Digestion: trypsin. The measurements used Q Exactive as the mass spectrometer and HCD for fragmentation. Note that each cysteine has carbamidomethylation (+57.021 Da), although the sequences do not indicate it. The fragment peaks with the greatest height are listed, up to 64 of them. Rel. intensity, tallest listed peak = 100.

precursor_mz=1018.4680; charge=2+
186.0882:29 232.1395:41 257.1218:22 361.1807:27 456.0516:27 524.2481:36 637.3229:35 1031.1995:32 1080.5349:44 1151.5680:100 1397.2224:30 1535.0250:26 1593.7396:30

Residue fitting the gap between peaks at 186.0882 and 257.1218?
The peaks are 71.0336 apart, matching alanine (A) with residue mass 71.0371.

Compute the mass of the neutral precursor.
2034.921 Da, from (m/z − 1.00728) × 2.

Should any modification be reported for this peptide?
No modification to report.

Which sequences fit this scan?
NAAGENNDVATDQVLYEGR, very high, 99%

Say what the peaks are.
1151.57 y10
1080.53 y9
232.14 y2
524.25 y4
637.32 y5
1593.74 y14
186.09 b2
361.18 y3
257.12 b3

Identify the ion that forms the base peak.
The signal at m/z 1151.5680 is annotated y10: the last 10 residues (ATDQVLYEGR), charge 1+.